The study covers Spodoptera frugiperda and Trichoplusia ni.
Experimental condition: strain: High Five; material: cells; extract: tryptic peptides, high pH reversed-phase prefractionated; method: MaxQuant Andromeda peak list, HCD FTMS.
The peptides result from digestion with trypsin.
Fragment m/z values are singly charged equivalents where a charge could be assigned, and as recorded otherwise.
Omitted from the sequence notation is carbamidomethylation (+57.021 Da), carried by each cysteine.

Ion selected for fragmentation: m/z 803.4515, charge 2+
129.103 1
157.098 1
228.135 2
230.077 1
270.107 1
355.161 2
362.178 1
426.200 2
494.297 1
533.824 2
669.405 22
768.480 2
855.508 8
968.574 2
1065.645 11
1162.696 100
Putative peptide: GVASEPPISVPGLLNR
How sure: very high, 99%
Mass error: -0.1 ppm | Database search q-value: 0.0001 | Measured neutral mass: 1604.888 Da | Order not shown by the fragments: G1-V2, S4-E5, P7-I8, P11-R16
Fragment matches: y11+ = 1162.696, y6+ = 669.405, y10+ = 1065.645, y8+ = 855.508, b3+ = 228.135, b5-H2O+ = 426.200, y7+ = 768.480, a2+ = 129.103, b2+ = 157.098, internal PPISV = 494.297